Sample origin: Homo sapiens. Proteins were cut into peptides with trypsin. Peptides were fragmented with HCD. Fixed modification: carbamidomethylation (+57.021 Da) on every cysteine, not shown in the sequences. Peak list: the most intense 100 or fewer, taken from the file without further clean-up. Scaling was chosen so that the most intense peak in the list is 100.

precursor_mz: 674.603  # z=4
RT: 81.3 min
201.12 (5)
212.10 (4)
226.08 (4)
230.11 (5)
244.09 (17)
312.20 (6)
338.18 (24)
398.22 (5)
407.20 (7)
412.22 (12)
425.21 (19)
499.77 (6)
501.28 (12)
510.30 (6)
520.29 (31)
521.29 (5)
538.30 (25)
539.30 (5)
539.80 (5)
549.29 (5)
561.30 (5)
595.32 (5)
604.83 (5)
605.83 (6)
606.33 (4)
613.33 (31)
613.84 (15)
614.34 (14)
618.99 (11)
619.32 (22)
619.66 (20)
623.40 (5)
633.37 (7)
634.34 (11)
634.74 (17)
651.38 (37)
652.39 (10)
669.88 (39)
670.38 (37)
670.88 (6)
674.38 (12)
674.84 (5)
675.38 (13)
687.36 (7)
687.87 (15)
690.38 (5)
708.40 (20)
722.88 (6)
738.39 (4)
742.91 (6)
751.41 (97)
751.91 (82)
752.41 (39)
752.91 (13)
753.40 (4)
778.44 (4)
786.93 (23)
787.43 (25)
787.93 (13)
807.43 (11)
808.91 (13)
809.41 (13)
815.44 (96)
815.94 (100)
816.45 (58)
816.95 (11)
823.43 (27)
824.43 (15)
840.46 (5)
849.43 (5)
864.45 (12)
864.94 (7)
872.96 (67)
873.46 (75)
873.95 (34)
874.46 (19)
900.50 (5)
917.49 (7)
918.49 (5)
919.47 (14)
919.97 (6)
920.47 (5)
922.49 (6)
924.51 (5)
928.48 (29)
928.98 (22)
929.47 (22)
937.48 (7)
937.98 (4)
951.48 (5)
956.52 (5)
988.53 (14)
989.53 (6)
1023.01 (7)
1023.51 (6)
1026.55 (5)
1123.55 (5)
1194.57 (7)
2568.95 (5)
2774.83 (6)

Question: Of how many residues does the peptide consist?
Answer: 23 residues long.

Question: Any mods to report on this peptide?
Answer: No, there is none to report.

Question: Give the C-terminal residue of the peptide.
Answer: K = lysine.

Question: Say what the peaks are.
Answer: 561.30 is y4, 922.49 is y7 +TFL, 539.80 is y8++ +R, 613.33 is y9++ +F, 669.88 is y10++ +L, 751.41 is y11++ +Y, 501.28 is y11+++, 786.93 is y12++ +A, 815.44 is y13++ +G, 872.96 is y14++ +D, 1023.01 is y17++ +GDQ, 201.12 is b2 +SL, 338.18 is b3 +H, 425.21 is b4 +S, 538.30 is b5 +L, 651.38 is b6 +L, 708.40 is b7 +G, 823.43 is b8 +D, 412.22 is b8++, 951.48 is b9 +Q, 1123.55 is b11 +DG, 1194.57 is b12 +A, 807.43 is b21+++, 604.83 is y9-NH3++, 742.91 is y11-NH3++, 864.45 is y14-NH3++, 928.48 is y15-NH3++, 407.20 is b4-H2O, 520.29 is b5-H2O, 633.37 is b6-H2O, 510.30 is a5, 244.09 is internal-DQ, 521.29 is b5-H2O iso1, 613.84 is y9++ iso1, 614.34 is y9++ iso2, 652.39 is b6 iso1, 670.38 is y10++ iso1, 670.88 is y10++ iso2, 751.91 is y11++ iso1, 752.41 is y11++ iso2, 752.91 is y11++ iso3, 787.43 is y12++ iso1, 787.93 is y12++ iso2, 815.94 is y13++ iso1, 816.45 is y13++ iso2, 816.95 is y13++ iso3, 824.43 is b8 iso1, 873.46 is y14++ iso1, 873.95 is y14++ iso2, 928.98 is y15-NH3++ iso1, 929.47 is y15-NH3++ iso2, 1023.51 is y17++ iso1

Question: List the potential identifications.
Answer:
* SLHSLLGDQDGAYLFRTFLEREK: 0.99

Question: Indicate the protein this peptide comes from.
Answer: Axin-2 (AXIN2, Q9Y2T1), residues 81 to 103.

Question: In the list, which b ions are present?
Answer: b2, b3, b4, b5, b6, b7, b8, b9, b11, b12 and b21.